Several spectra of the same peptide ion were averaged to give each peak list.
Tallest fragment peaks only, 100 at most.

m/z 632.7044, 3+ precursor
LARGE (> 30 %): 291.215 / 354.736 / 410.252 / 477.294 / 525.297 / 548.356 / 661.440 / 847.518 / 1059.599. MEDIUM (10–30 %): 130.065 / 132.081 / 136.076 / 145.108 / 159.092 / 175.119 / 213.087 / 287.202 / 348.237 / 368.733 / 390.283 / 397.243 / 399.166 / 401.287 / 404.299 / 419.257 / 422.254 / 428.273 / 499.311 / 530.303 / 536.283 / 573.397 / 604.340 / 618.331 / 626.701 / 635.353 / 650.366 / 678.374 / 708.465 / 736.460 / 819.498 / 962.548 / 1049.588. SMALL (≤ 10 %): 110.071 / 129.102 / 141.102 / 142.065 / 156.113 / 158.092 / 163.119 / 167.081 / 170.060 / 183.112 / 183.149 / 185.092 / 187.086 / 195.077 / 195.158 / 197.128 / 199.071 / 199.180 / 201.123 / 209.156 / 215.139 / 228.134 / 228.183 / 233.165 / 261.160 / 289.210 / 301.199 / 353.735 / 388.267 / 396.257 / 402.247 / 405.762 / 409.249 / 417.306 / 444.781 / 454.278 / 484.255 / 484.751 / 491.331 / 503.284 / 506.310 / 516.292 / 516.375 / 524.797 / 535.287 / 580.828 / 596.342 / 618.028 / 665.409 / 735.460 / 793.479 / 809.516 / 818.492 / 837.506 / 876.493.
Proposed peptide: (+144.10)-K(+144.10)VGYTPDWIFLLR (0.99)
Chemical formula: C87[13C]6H142N20[15N]2O20
Calculated monoisotopic mass: 1895.0913 Da
Explained intensity: 55%
Order taken from the database: none
Fragment annotation:
y1	175.119
y3	401.287
y4	548.356
y5	661.440
y6	847.518
y7	962.548
y8	1059.599
y8 2+	530.303
y9 2+	580.828
b1	417.306
b1 2+	209.156
b2	516.375
b3	573.397
b3 2+	287.202
b4	736.460
b4 2+	368.733
b5	837.506
b5 2+	419.257
b7	1049.588
b7 2+	525.297
b8 2+	618.331
y1-NH3	158.092
b5-H2O	819.498
b5-H2O 2+	410.252
b7-H2O 2+	516.292
a4	708.465
a5	809.516
parent-H2O 3+	626.701
internal PD-CO	185.092
internal PD	213.087
internal IF-CO	233.165
internal IF	261.160
internal PDW	399.166
imm Y	136.076
imm W	159.092
cleaved tag	145.108

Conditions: organism=Plasmodium falciparum. The fragments were produced by HCD.